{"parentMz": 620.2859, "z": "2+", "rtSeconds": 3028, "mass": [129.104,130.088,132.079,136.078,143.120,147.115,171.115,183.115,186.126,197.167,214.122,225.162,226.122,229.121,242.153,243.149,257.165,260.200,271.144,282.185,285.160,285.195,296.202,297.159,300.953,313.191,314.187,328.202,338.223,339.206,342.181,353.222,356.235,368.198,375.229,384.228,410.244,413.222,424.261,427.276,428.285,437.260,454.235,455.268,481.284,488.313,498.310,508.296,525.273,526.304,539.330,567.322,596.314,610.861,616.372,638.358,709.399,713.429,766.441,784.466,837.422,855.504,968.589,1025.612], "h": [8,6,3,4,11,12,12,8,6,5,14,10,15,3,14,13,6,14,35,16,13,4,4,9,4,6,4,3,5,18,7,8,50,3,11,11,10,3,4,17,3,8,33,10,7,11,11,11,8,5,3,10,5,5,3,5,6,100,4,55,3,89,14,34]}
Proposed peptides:
1. NC(cam)QFDWLEK (fairly confident)
Mods: carbamidomethylation on C2; Mass error: +14.7 ppm; Intensity explained: 3%; Backbone bonds with an ion: 2 of 8; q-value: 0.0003; Source protein: Class I SAM-dependent rRNA methyltransferase (RAK27_01130, A0AAW9JY28); Location: 357-365; Measured neutral mass: 1238.557 Da; Order taken from the database: N1-Q3, F4-E8
Fragment matches: 147.115 y(1); 130.088 y(1)-NH3; 837.422 y(6)

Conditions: The sample: material: bacterial cells; medium: meat simulation medium; time: exponential growth phase. The digesting enzyme was trypsin. Peptides were fragmented with HCD and the spectra were recorded on Q Exactive HF-X.